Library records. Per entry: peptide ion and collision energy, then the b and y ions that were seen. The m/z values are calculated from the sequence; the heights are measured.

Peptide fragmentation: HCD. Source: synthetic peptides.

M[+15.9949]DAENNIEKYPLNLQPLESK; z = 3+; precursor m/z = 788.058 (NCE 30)
147.113	12	y1+
234.145	28	y2+
263.070	48	b2+
334.107	37	b3+
363.187	12	y3+
463.149	11	b4+
476.271	3	y4+
569.827	21	y10++
573.324	100	y5+
577.192	4	b5+
612.764	3	b10++
651.359	8	y11++
661.290	3	b11++
691.235	8	b6+
701.383	14	y6+
715.406	8	y12++
779.927	8	y13++
804.319	9	b7+
814.467	14	y7+
831.396	3	b14++
836.469	3	y14++
893.491	6	y15++
928.510	28	y8+
933.362	9	b8+
950.512	11	y16++
1015.034	9	y17++
1041.594	10	y9+
1050.552	9	y18++
1108.066	5	y19++
1138.647	50	y10+
1224.520	8	b10+
1301.710	12	y11+
1429.805	5	y12+
1558.848	3	y13+

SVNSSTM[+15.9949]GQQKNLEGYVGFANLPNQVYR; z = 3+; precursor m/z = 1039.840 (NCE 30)
175.119	10	y1+
187.108	13	b2+
301.151	9	b3+
338.182	14	y2+
388.183	4	b4+
388.706	3	y6++
437.251	6	y3+
565.309	4	y4+
639.791	3	b12++
696.333	6	b13++
723.298	1	b7+
776.405	100	y6+
789.365	2	b15++
799.410	2	y14++
870.896	2	b16++
889.489	16	y7+
1003.532	35	y8+
1036.436	2	b10+
1074.569	28	y9+
1221.637	14	y10+
1278.659	60	y11+
1377.727	15	y12+
1391.658	3	b13+
1520.701	2	b14+
1540.791	2	y13+
1597.812	5	y14+
1726.855	2	y15+

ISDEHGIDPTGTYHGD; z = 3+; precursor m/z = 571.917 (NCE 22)
134.045	2	y1+
191.066	3	y2+
201.123	16	b2+
296.622	2	y5++
316.150	1	b3+
320.140	1	b6++
325.132	3	y6++
328.125	6	y3+
375.656	1	y7++
376.682	3	b7++
424.183	98	y8++
434.196	48	b8++
481.696	13	y9++
482.722	7	b9++
491.188	6	y4+
533.246	18	b10++
561.757	3	b11++
582.252	4	b5+
592.236	8	y5+
612.281	2	b12++
635.278	4	y12++
639.273	6	b6+
649.258	56	y6+
699.800	5	y13++
750.305	14	y7+
752.357	12	b7+
757.313	38	y14++
762.342	2	b14++
800.829	100	y15++
847.358	33	y8+
867.384	51	b8+
962.385	7	y9+
964.437	1	b9+
1065.485	2	b10+
1132.491	1	y11+